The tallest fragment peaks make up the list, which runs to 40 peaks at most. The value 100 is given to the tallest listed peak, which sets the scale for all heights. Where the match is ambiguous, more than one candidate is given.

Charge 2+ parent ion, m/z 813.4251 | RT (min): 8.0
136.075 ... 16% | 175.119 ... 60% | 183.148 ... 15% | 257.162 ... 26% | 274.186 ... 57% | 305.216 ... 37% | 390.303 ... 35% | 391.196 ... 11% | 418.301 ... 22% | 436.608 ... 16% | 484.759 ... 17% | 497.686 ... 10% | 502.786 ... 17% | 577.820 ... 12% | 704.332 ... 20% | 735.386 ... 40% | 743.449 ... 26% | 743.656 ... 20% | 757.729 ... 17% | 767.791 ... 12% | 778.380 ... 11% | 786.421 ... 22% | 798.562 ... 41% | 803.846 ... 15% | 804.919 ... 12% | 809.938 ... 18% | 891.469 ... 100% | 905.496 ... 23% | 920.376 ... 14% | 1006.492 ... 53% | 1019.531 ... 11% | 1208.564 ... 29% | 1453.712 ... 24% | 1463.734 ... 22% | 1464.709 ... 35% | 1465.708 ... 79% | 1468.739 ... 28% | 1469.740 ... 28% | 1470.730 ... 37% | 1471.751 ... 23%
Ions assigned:
175.119	y(1) +R
274.186	y(2) +V
778.380	y(7)
891.469	y(8) +I
1006.492	y(9) +D
1208.564	y(11) +SD
418.301	b(1) +(tmtpro)-L
735.386	b(4) +SDD
905.496	b(6) +IG
1019.531	b(7) +N
257.162	y(2)-NH3
704.332	y(6)-NH3
390.303	a(1)
804.919	prec-NH3²⁺
305.216	whole tag
Hits: {"(tmtpro)-LSDDIGNFGEVR": 0.99}
Molecular formula: C64[13C]7H113N17[15N]2O24; Theoretical neutral mass: 1624.8381 Da; Cleavages seen: 8 of 11; Protein match: Sodium- and chloride-dependent glycine transporter 1 (SLC6A9, P48067); Position in protein: 276-287; Organism: Homo sapiens; Precursor neutral mass: 1624.836 Da; Order not fixed by the main ion series: S2-D3, F8-E10

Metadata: Sample species: Homo sapiens. Sample details: run type: fraction series; material: spinal cord tissue; extract: high-pH reversed-phase peptide fraction; fraction: 57. For digestion, trypsin was used. The instrument was Orbitrap Astral, and the fragmentation method was HCD.